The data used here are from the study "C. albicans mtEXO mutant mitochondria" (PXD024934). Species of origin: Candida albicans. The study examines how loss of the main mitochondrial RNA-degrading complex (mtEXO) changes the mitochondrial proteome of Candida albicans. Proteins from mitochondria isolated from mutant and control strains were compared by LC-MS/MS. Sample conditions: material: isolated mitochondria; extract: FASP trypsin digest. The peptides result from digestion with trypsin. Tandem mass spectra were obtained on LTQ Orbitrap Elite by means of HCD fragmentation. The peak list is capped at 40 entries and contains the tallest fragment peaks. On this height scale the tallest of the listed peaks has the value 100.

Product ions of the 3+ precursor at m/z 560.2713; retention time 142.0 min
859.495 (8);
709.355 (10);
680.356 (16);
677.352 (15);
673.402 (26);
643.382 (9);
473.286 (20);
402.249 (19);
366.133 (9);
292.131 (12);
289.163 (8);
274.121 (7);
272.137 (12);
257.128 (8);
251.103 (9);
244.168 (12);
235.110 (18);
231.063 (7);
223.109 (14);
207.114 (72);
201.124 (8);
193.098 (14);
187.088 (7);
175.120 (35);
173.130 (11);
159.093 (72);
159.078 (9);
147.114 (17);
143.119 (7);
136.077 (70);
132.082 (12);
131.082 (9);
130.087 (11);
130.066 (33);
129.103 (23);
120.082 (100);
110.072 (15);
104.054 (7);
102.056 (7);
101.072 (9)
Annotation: 120.082 = immonium F | 131.082 = int SA-CO | 136.077 = immonium Y | 159.078 = int SA | 159.093 = immonium W | 173.130 = int LS-CO | 175.120 = y1 | 201.124 = int LS | 207.114 = a2 | 223.109 = int YS-CO | 235.110 = b2 | 251.103 = int YS | 272.137 = y2-NH3 | 274.121 = b3-H2O | 289.163 = y2 | 292.131 = b3 | 366.133 = int SYD | 402.249 = y3 | 473.286 = y4 | 673.402 = y6
Putative peptide: SFGYSYDWLSALNR
Probability: 99%
Monoisotopic mass: 1677.7787 Da
Error: +7.9 ppm
Share of listed intensity explained: 68%
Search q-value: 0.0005
From protein: Meiotic sister chromatid recombination protein 1 (CAALFM_CR09140CA, A0A1D8PTW2)
Residues: 714-727
Species: Candida albicans